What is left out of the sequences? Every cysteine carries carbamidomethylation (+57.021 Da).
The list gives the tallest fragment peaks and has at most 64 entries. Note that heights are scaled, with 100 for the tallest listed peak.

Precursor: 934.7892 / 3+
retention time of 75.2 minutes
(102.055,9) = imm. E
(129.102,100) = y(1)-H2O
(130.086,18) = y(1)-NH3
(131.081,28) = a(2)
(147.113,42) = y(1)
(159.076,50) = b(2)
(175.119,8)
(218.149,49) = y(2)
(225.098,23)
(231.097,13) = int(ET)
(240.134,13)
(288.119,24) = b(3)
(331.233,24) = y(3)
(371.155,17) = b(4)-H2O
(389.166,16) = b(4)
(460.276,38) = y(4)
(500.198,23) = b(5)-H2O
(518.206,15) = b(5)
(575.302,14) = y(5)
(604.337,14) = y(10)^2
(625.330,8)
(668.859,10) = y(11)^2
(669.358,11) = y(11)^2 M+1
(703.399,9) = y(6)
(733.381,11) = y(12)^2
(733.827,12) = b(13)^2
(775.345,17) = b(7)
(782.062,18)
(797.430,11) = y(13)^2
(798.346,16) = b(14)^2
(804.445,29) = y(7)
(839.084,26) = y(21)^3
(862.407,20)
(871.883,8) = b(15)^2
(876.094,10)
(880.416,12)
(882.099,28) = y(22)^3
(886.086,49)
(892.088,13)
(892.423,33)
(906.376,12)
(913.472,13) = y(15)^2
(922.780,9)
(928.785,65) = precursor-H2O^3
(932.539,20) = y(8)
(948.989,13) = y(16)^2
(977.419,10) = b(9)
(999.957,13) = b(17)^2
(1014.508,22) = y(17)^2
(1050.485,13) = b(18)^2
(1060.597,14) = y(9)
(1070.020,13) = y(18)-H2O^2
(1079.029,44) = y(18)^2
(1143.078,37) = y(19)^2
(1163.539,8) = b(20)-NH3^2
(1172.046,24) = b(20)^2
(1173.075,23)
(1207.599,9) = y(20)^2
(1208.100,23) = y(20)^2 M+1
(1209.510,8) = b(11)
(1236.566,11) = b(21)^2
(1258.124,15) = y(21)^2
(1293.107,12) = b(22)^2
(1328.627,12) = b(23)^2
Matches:
1. SAETEKEMATMKEEFQKTKDELAK [secure]
Mods: none
Formula: C118H196N30O44S2
Precursor mass error: -0.2 ppm
Bonds covered: 21 of 23
Measured neutral mass: 2801.346 Da
Order not fixed by the main ion series: S1-A2, T10-M11

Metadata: The sample originates from Homo sapiens. The sample was digested using trypsin. For these spectra the fragmentation method was HCD.